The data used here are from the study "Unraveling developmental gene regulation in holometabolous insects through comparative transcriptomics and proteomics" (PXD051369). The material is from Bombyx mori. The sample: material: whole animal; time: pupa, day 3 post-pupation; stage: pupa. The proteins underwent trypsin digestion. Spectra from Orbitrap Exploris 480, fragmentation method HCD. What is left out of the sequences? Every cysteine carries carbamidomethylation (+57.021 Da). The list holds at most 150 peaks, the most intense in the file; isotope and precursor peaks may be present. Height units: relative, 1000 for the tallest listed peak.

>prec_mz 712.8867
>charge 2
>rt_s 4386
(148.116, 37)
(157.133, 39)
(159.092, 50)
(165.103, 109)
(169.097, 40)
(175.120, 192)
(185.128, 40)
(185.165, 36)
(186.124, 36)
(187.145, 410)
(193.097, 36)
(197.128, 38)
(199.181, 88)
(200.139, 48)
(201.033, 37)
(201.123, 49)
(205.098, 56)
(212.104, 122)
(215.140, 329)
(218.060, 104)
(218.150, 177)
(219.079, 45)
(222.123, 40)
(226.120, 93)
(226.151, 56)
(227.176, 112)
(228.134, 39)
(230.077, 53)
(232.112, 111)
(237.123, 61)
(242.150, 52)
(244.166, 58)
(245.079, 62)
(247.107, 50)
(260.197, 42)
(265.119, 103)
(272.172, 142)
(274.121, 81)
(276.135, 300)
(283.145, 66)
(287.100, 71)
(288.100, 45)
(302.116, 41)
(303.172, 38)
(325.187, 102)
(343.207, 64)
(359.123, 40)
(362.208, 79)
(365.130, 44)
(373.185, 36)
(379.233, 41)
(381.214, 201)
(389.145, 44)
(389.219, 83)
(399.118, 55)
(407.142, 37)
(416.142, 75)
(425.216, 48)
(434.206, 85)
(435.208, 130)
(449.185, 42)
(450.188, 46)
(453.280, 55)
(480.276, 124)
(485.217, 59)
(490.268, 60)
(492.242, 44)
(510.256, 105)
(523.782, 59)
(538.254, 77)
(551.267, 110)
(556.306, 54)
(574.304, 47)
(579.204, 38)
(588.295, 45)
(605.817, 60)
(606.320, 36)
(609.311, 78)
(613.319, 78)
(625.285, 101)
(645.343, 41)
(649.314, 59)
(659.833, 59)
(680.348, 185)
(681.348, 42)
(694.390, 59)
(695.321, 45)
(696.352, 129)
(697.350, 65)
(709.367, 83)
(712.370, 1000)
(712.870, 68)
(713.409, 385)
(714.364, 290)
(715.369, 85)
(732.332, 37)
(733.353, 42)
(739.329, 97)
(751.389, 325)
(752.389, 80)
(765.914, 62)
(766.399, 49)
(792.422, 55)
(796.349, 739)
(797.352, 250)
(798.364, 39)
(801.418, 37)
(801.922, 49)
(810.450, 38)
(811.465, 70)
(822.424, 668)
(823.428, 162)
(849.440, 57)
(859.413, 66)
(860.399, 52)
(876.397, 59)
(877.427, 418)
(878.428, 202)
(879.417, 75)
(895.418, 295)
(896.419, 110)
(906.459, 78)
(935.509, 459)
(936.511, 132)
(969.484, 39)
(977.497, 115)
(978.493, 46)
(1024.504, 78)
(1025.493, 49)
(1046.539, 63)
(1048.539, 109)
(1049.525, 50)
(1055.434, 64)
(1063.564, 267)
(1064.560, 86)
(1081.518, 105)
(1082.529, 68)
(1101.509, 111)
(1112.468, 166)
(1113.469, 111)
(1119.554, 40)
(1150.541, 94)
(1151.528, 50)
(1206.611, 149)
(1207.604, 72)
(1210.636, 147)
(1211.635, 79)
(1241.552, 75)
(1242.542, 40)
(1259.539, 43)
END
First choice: TLFQLAAAEHAPR (prob. 99%)
PTMs: none
Elemental formula: C64H101N19O18
Intensity explained: 27%
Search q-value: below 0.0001
Stretches of unproven order: T1-L2
Assignments: 175.120 y1; 187.145 a2; 197.128 b2-H2O; 215.140 b2; 272.172 y2; 343.207 y3; 362.208 b3; 389.219 LFQ internal; 480.276 y4; 490.268 b4; 605.817 y11²⁺; 606.320 y11²⁺ 13C; 609.311 y5; 680.348 y6; 681.348 y6 13C; 751.389 y7; 752.389 y7 13C; 822.424 y8; 823.428 y8 13C; 935.509 y9; 936.511 y9 13C; 1046.539 y10-NH3; 1063.564 y10; 1064.560 y10 13C; 1210.636 y11; 1211.635 y11 13C